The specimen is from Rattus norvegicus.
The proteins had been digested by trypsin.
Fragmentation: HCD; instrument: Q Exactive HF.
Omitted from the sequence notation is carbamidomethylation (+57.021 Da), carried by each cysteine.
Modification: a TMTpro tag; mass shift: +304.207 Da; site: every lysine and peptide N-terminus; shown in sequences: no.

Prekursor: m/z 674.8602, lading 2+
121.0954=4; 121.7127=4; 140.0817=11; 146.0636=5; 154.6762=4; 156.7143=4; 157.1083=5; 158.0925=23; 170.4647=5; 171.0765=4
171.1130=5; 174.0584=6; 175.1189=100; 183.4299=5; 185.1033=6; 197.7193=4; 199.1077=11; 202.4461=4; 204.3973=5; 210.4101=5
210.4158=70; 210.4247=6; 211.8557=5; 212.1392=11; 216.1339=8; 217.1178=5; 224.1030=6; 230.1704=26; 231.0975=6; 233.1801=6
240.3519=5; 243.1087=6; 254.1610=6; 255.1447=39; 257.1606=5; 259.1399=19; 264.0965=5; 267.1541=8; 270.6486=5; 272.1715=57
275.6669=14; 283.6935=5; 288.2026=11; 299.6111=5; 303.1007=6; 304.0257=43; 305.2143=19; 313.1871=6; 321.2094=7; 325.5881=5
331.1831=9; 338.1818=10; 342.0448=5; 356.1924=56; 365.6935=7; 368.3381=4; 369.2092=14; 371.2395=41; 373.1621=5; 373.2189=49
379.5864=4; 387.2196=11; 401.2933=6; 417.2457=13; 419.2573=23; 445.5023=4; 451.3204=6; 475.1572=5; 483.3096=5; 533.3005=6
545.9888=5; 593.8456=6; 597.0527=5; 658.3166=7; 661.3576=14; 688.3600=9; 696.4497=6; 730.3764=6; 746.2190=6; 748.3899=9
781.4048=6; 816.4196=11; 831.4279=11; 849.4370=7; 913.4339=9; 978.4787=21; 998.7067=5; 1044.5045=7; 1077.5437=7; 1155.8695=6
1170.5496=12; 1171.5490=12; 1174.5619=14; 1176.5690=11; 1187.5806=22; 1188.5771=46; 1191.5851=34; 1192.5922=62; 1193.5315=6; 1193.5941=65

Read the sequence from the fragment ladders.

Precursor neutral mass is 1347.706 Da (m/z 674.8602, charge state 2+).

Starting from water plus a proton (19.018), the y series reads from the C-terminus:
y1 175.1189: +156.1011 = R
y2 272.1715: +97.0526 = P
y3 371.2395: +99.0680 = V
y 688.3600: +317.1205 = a gap consistent with M + W
y 816.4196: +128.0596 = Q
Spacing between the final y ion and MH+: 532.29 = a gap consistent with M + P, or N + N, after taking off the terminal +304.21

b series, read from the N-terminus, starting from a proton (1.007):
b1 419.2573: +418.2500 = N with the terminal +304.21
b2 533.3005: +114.0432 = N
b3 661.3576: +128.0571 = Q
b4 748.3899: +87.0323 = S
b5 849.4370: +101.0471 = T
b6 978.4787: +129.0417 = E
b7 1077.5437: +99.0650 = V
Delta mass, final b ion to full peptide (MH+ minus water): 253.16 = a gap consistent with P + R

We match the spectrum to NNQSTEVPR, calculated mass 1347.707 Da.

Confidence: secure, 99%
Annotated peaks: 175.1189 (y1), 272.1715 (y2), 371.2395 (y3), 688.3600 (y6), 816.4196 (y7), 419.2573 (b1), 533.3005 (b2), 661.3576 (b3), 748.3899 (b4), 849.4370 (b5), 978.4787 (b6), 1077.5437 (b7), 157.1083 (y1-H2O), 158.0925 (y1-NH3), 254.1610 (y2-H2O), 255.1447 (y2-NH3), 913.4339 (y8-NH3), 730.3764 (b4-H2O), 831.4279 (b5-H2O), 305.2143 (intact tag)